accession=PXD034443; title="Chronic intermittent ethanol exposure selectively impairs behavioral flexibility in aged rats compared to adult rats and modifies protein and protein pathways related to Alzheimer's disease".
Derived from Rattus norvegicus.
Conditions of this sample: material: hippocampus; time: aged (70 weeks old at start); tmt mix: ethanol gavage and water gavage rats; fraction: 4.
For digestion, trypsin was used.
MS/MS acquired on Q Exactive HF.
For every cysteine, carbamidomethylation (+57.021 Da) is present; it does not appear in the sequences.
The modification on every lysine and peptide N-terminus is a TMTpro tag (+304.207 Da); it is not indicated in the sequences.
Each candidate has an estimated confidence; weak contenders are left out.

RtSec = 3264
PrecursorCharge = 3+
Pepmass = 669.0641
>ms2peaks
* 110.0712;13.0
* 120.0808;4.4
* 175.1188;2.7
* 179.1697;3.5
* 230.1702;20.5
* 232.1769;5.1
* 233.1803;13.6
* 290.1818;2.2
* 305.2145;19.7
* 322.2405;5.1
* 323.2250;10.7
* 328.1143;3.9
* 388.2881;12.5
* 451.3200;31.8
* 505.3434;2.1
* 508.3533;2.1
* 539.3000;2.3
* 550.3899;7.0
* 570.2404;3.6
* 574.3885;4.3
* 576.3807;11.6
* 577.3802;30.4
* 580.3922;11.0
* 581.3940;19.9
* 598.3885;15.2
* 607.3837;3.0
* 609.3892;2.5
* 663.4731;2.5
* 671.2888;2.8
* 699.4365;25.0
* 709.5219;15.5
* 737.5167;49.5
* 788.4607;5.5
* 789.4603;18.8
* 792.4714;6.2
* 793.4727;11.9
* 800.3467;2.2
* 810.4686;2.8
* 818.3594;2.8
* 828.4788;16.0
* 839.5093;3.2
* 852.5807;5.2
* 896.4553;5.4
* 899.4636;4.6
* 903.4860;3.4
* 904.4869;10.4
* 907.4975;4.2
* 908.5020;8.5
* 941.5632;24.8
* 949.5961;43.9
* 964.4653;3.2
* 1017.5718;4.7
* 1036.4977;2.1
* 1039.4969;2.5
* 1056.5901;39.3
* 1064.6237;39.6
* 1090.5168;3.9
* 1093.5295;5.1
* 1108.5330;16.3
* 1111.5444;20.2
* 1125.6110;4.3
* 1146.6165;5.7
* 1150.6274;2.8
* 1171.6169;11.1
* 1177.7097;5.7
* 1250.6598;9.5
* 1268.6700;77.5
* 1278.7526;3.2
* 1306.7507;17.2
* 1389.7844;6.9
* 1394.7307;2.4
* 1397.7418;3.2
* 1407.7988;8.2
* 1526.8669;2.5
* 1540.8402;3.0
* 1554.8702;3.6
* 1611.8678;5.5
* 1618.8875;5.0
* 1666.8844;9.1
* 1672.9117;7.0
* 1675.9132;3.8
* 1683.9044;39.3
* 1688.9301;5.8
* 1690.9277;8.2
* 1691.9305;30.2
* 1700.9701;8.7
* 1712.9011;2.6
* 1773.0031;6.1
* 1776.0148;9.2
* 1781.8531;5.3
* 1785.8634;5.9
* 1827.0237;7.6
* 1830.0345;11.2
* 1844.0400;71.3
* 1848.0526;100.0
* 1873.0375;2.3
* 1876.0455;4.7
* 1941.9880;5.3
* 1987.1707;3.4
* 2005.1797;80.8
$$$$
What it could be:
1. KPN[Deamidated]DIETFK (99%)
Modified residues: deamidation on N3; Calculated mass: 2004.1713 Da; Mass error: -0.4 ppm; Protein: Leucine-rich glioma-inactivated protein 1 (Lgi1, Q8K4Y5); Protein's organism: Rattus norvegicus; Measured neutral mass: 2004.170 Da; Order taken from the database: none
Matched peaks:
  451.3200 y1
  598.3885 y2
  699.4365 y3
  828.4788 y4
  941.5632 y5
  1056.5901 y6
  1171.6169 y7
  1268.6700 y8
  737.5167 b1
  949.5961 b3
  1064.6237 b4
  1177.7097 b5
  1306.7507 b6
  1407.7988 b7
  1554.8702 b8
  810.4686 y4-H2O
  1250.6598 y8-H2O
  1389.7844 b7-H2O
  709.5219 a1
  1278.7526 a6
  1526.8669 a8
  2005.1797 precursor
  328.1143 PN[Deamidated]D internal
  570.2404 PN[Deamidated]DIE internal
  671.2888 PN[Deamidated]DIET internal
  120.0808 F immonium
  305.2145 cleaved tag